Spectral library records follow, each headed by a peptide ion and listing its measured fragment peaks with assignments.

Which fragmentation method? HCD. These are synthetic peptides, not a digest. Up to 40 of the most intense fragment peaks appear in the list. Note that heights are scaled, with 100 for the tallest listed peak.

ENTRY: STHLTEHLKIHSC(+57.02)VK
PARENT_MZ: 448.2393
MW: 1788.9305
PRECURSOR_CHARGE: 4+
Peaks
(129.10,100) [y1-H2O]
(110.07,80) [immonium H]
(522.28,33)
(401.22,31) [y13++++]
(251.15,31) [int HL]
(534.62,30) [y13+++]
(493.24,29) [y4]
(147.11,28) [y1]
(401.47,27) [y13++++ M+1]
(116.07,23)
(630.30,23) [y5]
(173.13,21)
(130.09,21) [y1-NH3]
(571.82,19) [b10-H2O++]
(561.32,18) [y9++]
(161.09,18) [a2]
(492.79,17) [y8++]
(223.16,17) [int HL-CO]
(743.39,17) [y6]
(120.08,16)
(374.55,16) [y9+++]
(676.37,15) [y11++]
(436.24,15) [y7++]
(143.08,15)
(481.24,15) [int HLTE]
(201.12,15)
(136.08,15)
(473.76,14)
(615.83,13)
(175.12,13)
(309.65,11)
(189.09,11) [b2]
(488.94,11) [y12+++]
(565.31,11)
(732.90,11) [y12++]
(187.14,11)
(246.18,10) [y2]
(871.49,10) [y7]
(326.14,10) [b3]
(426.73,10)
ID confidence: 99%

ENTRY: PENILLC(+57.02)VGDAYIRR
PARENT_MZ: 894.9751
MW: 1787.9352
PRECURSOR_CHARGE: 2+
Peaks
(678.40,100) [y5]
(341.15,91) [b3]
(454.23,68) [b4]
(175.12,55) [y1]
(886.46,49) [p-NH3++]
(781.93,45) [y13++]
(426.23,44) [a4]
(567.31,35) [b5]
(1205.61,32) [y10-NH3]
(1092.53,31) [y9-NH3]
(227.10,26) [b2]
(1111.55,24) [b10]
(539.32,23) [a5]
(680.40,22) [b6]
(1318.70,21) [y11-NH3]
(885.97,19) [p-H2O++]
(1109.55,19) [y9]
(522.30,18)
(833.42,18) [y7-NH3]
(850.46,17) [y7]
(849.47,17)
(661.38,17) [y5-NH3]
(1222.63,14) [y10]
(932.49,12) [y8-NH3]
(1614.85,11)
(199.11,11) [a2]
(1615.83,11)
(550.29,10) [b5-NH3]
(1335.72,10) [y11]
(840.43,10) [b7]
(1049.52,10)
(877.96,10)
(663.37,10) [b6-NH3]
(1633.85,9)
(724.90,9) [y12++]
(228.13,9) [int NI]
(877.47,9)
(846.45,9) [y14++]
(504.29,8) [int AYIR]
(851.45,8)
ID confidence: 99%